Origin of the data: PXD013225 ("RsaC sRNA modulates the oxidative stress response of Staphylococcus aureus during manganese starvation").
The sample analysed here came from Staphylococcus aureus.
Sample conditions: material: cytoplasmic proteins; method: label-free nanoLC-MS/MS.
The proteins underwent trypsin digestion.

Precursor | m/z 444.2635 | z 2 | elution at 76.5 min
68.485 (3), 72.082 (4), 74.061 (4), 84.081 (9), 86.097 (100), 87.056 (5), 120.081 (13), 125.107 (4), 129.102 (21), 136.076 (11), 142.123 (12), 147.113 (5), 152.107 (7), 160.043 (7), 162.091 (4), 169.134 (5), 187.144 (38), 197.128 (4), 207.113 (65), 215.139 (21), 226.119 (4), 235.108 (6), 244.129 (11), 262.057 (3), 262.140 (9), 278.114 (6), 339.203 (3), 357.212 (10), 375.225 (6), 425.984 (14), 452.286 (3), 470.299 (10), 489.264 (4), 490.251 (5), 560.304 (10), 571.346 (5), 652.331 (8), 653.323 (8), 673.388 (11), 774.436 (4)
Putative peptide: LTIDKINA
Assignment confidence: firm
Modifications: none; Chemical formula: C39H70N10O13; Precursor mass error: +0.1 ppm; Share of listed intensity explained: 50%; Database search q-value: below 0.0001; Protein: Large ribosomal subunit protein bL21 (rplU, Q93EP0)
Explained peaks:
68.485 3 ?
72.082 4 ?
74.061 4 immonium T
84.081 9 immonium K-NH3
86.097 100 immonium L/I
87.056 5 immonium N
120.081 13 ?
125.107 4 ?
129.102 21 ?
136.076 11 ?
142.123 12 ?
147.113 5 ?
152.107 7 ?
160.043 7 ?
162.091 4 ?
169.134 5 ?
187.144 38 a2+
197.128 4 b2-H2O+
207.113 65 ?
215.139 21 b2+
226.119 4 ?
235.108 6 ?
244.129 11 int. DK
262.057 3 ?
262.140 9 ?
278.114 6 ?
339.203 3 ?
357.212 10 int. IDK
375.225 6 ?
425.984 14 ?
452.286 3 ?
470.299 10 int. IDKI
489.264 4 ?
490.251 5 ?
560.304 10 y5+
571.346 5 b5+
652.331 8 ?
653.323 8 ?
673.388 11 y6+
774.436 4 y7+